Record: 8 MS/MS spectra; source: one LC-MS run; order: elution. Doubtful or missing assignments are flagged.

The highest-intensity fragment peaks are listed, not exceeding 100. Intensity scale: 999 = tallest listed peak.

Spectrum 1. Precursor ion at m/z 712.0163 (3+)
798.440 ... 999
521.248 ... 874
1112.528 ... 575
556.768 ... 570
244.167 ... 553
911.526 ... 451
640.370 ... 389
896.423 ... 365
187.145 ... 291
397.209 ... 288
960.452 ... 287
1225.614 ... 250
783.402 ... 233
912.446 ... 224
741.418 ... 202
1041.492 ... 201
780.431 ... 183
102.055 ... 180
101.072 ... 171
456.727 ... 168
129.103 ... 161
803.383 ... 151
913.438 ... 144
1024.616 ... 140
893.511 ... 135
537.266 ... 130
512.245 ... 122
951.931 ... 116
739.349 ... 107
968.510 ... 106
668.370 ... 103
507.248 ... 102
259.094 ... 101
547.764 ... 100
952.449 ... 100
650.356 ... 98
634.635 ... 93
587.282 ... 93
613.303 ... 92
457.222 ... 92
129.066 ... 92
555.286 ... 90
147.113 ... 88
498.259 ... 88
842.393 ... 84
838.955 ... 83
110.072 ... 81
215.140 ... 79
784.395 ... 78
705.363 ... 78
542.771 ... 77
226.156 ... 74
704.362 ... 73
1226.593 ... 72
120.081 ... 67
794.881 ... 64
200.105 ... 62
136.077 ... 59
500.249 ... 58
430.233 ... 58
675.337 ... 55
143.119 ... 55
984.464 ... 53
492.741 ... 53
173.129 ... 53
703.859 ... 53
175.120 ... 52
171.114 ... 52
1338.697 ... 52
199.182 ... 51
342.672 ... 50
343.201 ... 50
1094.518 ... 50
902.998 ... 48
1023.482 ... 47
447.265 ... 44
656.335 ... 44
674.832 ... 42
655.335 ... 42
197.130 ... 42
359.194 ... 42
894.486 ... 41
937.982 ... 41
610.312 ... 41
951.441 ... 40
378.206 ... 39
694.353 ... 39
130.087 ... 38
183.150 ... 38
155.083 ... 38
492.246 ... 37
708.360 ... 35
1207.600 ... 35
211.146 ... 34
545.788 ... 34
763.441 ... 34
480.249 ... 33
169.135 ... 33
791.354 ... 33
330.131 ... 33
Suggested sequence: TLQWQEEESREEFPGLR
Estimated confidence: high, 98%
Next best: none found
Monoisotopic mass: 2133.0127 Da
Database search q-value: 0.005
Termini: one end was not made by the enzyme
Labelled peaks:
* 175.120 = y1
* 545.788 = y9²⁺
* 610.312 = y10²⁺
* 674.832 = y11²⁺
* 739.349 = y12²⁺
* 803.383 = y13²⁺
* 896.423 = y14²⁺
* 960.452 = y15²⁺
* 215.140 = b2
* 343.201 = b3
* 951.441 = y15-H2O²⁺
* 951.931 = y15-NH3²⁺
* 197.130 = b2-H2O
* 187.145 = a2
* 101.072 = Q immonium
* 102.055 = E immonium
* 120.081 = F immonium
* 675.337 = y11²⁺ M+1

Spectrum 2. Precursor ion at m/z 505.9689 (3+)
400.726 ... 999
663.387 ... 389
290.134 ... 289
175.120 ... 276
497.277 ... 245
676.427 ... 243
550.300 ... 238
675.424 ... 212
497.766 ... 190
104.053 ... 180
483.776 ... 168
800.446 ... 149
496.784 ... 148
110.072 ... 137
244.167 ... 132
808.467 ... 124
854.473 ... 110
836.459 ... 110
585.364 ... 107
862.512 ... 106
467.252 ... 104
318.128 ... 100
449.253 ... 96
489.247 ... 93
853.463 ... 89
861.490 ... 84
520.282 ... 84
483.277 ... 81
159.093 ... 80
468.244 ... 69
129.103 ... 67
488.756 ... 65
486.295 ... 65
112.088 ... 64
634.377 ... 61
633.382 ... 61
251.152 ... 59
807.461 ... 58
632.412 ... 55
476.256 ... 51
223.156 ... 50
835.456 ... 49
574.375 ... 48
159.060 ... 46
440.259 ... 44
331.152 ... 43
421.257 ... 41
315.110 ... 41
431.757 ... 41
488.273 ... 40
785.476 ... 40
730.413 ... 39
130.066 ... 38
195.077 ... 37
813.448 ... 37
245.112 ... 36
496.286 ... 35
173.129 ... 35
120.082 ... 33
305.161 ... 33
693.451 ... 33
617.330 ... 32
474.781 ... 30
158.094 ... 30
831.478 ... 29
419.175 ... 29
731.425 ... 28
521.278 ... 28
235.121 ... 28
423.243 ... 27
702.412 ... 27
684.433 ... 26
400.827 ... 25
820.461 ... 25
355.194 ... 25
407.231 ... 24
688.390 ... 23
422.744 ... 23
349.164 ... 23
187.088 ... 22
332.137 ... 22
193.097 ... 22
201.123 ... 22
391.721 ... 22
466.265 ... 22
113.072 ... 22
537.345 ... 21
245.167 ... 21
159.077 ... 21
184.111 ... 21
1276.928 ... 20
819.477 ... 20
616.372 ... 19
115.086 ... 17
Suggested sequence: KYDLPLTVVIEPK as its M+1 isotope
Estimated confidence: fairly high, 90%
Next best: none found
Monoisotopic mass: 1513.8756 Da
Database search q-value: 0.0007
Labelled peaks:
* 244.167 = y2
* 486.295 = y4
* 585.364 = y5
* 684.433 = y6
* 785.476 = y7
* 520.282 = b4
* 617.330 = b5
* 730.413 = b6
* 129.103 = y1-H2O
* 355.194 = y3-H2O
* 813.448 = b7-H2O
* 407.231 = b7-H2O²⁺

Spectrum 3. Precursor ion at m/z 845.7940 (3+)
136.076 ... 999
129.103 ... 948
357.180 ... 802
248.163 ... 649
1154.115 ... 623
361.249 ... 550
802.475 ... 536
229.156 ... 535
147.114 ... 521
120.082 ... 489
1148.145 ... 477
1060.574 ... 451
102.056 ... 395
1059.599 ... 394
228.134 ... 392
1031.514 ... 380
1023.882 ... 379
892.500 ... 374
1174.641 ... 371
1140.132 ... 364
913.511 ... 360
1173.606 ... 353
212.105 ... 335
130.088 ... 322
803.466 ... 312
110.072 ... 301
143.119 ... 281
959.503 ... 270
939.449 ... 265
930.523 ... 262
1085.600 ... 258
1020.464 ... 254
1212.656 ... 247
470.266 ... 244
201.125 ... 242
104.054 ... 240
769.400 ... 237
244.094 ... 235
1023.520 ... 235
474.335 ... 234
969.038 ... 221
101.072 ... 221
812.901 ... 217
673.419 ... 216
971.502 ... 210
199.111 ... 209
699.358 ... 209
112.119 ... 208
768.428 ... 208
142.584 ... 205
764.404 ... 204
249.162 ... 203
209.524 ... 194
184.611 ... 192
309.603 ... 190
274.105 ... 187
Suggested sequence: INEILDKTSAYLNEQEQAIITK as its M+1 isotope
Estimated confidence: high, 99%
Next best: none found
Monoisotopic mass: 2533.3275 Da
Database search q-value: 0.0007
Labelled peaks:
* 147.114 = y1
* 248.163 = y2
* 361.249 = y3
* 474.335 = y4
* 673.419 = y6
* 802.475 = y7
* 930.523 = y8
* 1173.606 = y10
* 1154.115 = y20²⁺
* 228.134 = b2
* 357.180 = b3
* 470.266 = b4
* 1085.600 = b10
* 129.103 = y1-H2O
* 130.088 = y1-NH3
* 229.156 = y4-NH3²⁺
* 913.511 = y8-NH3
* 244.094 = NE internal
* 101.072 = Q immonium
* 102.056 = E immonium
* 136.076 = Y immonium

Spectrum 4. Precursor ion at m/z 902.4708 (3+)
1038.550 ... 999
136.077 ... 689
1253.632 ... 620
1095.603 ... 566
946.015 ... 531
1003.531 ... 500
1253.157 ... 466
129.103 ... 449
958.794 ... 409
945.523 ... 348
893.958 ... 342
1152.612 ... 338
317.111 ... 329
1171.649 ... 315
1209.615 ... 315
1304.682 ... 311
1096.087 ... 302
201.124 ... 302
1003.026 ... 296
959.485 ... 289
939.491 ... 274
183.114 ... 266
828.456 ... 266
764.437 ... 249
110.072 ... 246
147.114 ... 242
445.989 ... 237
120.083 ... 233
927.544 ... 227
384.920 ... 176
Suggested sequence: VTSNN(+0.98)IADYAELELGKAHYVVLER
Estimated confidence: low, 55%
Next best: VTSN(+0.98)NIADYAELELGKAHYVVLER (very low, 35%)
Labelled peaks (first sequence):
* 1171.649 = y10
* 828.456 = y14²⁺
* 945.523 = y16²⁺
* 1003.026 = y17²⁺
* 1038.550 = y18²⁺
* 1152.612 = y20²⁺
* 1209.615 = y21²⁺
* 1253.157 = y22²⁺
* 201.124 = b2
* 183.114 = b2-H2O
* 317.111 = SNN(+0.98) internal
* 110.072 = H immonium
* 136.077 = Y immonium
* 1003.531 = y17²⁺ M+1

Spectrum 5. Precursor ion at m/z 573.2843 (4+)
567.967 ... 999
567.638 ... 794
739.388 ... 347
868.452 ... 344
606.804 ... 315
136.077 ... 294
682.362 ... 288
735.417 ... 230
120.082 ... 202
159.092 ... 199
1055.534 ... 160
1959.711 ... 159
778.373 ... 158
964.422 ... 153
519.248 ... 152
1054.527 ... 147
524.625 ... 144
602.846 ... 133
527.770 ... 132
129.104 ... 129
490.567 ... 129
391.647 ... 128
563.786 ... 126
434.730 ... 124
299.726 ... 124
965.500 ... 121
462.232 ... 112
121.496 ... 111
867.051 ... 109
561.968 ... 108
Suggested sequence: YEKEDLADISAWWQEHLR as its M+1 isotope
Estimated confidence: fairly high, 90%
Next best: none found
Monoisotopic mass: 2288.0862 Da
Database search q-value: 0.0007
Labelled peaks:
* 682.362 = y5
* 868.452 = y6
* 434.730 = y6²⁺
* 1054.527 = y7
* 527.770 = y7²⁺
* 606.804 = y9²⁺
* 778.373 = b6
* 964.422 = b8
* 519.248 = y7-NH3²⁺
* 136.077 = Y immonium
* 159.092 = W immonium
* 1055.534 = y7 M+1

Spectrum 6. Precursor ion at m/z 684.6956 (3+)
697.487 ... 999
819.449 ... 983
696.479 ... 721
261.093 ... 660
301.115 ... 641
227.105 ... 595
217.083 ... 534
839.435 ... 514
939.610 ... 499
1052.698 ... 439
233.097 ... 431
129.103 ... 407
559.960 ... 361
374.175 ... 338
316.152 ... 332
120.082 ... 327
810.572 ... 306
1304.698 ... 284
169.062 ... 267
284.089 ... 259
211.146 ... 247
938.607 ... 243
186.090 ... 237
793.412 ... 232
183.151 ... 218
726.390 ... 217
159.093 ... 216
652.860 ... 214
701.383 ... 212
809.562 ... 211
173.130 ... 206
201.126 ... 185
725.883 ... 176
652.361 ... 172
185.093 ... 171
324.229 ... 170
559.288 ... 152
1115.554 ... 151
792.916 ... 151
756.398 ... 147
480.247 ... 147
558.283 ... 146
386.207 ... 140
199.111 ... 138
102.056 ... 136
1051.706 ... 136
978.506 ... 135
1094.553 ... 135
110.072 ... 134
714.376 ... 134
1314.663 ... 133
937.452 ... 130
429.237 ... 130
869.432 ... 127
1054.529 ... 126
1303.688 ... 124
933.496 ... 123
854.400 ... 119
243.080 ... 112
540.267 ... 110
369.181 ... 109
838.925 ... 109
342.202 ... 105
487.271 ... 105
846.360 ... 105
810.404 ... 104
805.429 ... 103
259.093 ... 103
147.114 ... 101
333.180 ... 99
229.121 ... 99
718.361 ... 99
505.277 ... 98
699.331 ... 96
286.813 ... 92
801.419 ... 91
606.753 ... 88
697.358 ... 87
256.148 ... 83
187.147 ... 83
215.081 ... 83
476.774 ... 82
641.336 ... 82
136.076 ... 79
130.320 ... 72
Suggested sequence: GQDIPLLAQHFLTHFADK as its M+1 isotope
Estimated confidence: fairly high, 90%
Next best: none found
Monoisotopic mass: 2050.0636 Da
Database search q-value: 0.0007
Labelled peaks:
* 147.114 = y1
* 333.180 = y3
* 480.247 = y4
* 718.361 = y6
* 978.506 = y8
* 1115.554 = y9
* 558.283 = y9²⁺
* 1314.663 = y11
* 714.376 = y12²⁺
* 819.449 = y14²⁺
* 933.496 = y16²⁺
* 186.090 = b2
* 301.115 = b3
* 129.103 = y1-H2O
* 316.152 = y3-NH3
* 169.062 = b2-NH3
* 284.089 = b3-NH3
* 324.229 = IPL internal
* 110.072 = H immonium
* 120.082 = F immonium

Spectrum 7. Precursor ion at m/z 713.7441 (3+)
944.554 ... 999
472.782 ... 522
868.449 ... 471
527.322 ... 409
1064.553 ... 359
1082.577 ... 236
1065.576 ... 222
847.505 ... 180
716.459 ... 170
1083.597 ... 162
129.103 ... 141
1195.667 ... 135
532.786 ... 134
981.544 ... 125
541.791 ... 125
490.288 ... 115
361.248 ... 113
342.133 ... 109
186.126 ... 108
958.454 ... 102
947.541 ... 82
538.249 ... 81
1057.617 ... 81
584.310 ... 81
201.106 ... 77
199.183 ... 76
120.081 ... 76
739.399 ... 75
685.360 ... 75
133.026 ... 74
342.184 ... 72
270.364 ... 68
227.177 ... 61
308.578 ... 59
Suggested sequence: KGELVPDEITIPMILETLK
Estimated confidence: high, 99%
Next best: none found
Monoisotopic mass: 2138.1908 Da
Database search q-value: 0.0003
Termini: one end was not made by the enzyme
Labelled peaks:
* 361.248 = y3
* 490.288 = y4
* 716.459 = y6
* 847.505 = y7
* 944.554 = y8
* 472.782 = y8²⁺
* 186.126 = b2
* 527.322 = b5
* 739.399 = b7
* 868.449 = b8
* 981.544 = b9
* 1082.577 = b10
* 541.791 = b10²⁺
* 1195.667 = b11
* 129.103 = y1-H2O
* 1064.553 = b10-H2O
* 532.786 = b10-H2O²⁺
* 199.183 = IL-CO internal
* 227.177 = IL internal
* 342.133 = PDE internal
* 342.184 = IPM internal
* 584.310 = PMILE internal
* 685.360 = PMILET internal

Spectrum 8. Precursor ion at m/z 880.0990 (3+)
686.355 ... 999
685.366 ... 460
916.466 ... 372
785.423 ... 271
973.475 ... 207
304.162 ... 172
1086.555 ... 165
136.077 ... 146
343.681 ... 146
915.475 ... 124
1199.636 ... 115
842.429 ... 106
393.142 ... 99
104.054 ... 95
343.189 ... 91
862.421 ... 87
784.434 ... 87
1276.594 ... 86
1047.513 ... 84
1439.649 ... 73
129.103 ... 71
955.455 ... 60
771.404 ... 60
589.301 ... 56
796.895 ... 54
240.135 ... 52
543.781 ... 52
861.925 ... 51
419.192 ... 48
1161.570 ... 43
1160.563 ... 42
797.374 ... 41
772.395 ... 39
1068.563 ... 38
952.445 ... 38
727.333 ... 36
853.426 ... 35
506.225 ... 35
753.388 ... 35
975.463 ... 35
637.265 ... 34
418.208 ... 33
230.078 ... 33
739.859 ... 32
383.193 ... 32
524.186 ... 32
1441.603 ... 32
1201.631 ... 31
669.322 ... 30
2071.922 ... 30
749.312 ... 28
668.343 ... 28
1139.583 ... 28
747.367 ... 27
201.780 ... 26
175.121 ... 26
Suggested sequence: EKLDDAVAMIIYDNMMVPGIN(+0.98)ER
Estimated confidence: high, 98%
Next best: none found
Monoisotopic mass: 2637.2488 Da
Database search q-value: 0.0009
Labelled peaks:
* 175.121 = y1
* 304.162 = y2
* 419.192 = y3
* 589.301 = y5
* 686.355 = y6
* 343.681 = y6²⁺
* 785.423 = y7
* 916.466 = y8
* 1047.513 = y9
* 1161.570 = y10
* 1276.594 = y11
* 1439.649 = y12
* 771.404 = b7
* 842.429 = b8
* 973.475 = b9
* 1086.555 = b10
* 543.781 = b10²⁺
* 1199.636 = b11
* 861.925 = b15²⁺
* 668.343 = y6-H2O
* 669.322 = y6-NH3
* 975.463 = y17-NH3²⁺
* 240.135 = b2-H2O
* 753.388 = b7-H2O
* 955.455 = b9-H2O
* 1068.563 = b10-H2O
* 230.078 = DN internal
* 383.193 = PGIN(+0.98) internal
* 393.142 = YDN internal
* 524.186 = YDNM internal
* 104.054 = M immonium
* 136.077 = Y immonium
* 862.421 = b15²⁺ M+1

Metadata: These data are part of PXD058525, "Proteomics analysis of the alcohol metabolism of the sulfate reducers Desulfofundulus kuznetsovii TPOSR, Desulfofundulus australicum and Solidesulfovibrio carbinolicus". The sample: material: cells; genotype: wild type; treatment: electron donor: methanol; dose: 20 mM; medium: sulfate basal medium with cobalt and vitamin B12; time: mid-exponential phase. Digested with trypsin. The fragmentation method was HCD, and the measurements were made on Orbitrap Exploris 480.